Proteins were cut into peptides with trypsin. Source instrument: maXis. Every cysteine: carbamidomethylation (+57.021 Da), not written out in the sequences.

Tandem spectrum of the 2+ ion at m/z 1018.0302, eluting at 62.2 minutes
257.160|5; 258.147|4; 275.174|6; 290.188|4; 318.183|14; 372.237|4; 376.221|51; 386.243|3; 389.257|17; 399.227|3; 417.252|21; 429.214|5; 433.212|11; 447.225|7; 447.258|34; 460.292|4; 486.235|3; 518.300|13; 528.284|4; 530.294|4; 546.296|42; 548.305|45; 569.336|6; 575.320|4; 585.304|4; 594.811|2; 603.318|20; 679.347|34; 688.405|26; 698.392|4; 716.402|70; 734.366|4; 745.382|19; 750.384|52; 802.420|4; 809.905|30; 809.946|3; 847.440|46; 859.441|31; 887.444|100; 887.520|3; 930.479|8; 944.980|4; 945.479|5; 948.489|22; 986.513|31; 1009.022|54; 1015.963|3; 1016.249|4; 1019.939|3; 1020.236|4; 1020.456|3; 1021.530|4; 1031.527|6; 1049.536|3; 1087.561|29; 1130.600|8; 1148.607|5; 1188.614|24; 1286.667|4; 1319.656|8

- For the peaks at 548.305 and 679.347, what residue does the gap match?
  The residue mass of methionine (M) is 131.040, which matches the gap of 131.042.

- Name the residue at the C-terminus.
  The residue is lysine (K).

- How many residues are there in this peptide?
  A total of 19 residues.

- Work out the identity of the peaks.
  257.16 y2-H2O | 258.15 y2-NH3 | 275.17 y2 | 290.19 a3 | 318.18 b3 | 376.22 y3 | 389.26 a4 | 399.23 internal GIVE | 417.25 b4 | 433.21 internal MTTV | 447.26 y4 | 518.30 a5 | 528.28 b5-H2O | 530.29 y5-H2O | 546.30 b5 | 548.31 y5 | 575.32 a6 | 585.30 b6-H2O | 594.81 y11^2 | 603.32 b6 | 679.35 y6 | 688.41 a7 | 698.39 b7-H2O | 716.40 b7 | 745.38 y14^2 | 750.38 y7 | 809.91 y15^2 | 847.44 b8 | 859.44 y16^2 | 887.44 y8 | 930.48 b9-H2O | 944.98 b18^2 | 945.48 b18^2+i | 948.49 b9 | 986.51 y9 | 1009.02 prec-H2O^2 | 1031.53 b10-H2O | 1049.54 b10 | 1087.56 y10 | 1130.60 b11-H2O | 1148.61 b11 | 1188.61 y11 | 1319.66 y12

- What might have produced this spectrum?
  FGIVEGLMTTVHAMTATQK
Confidence: near certain
Also possible: n/a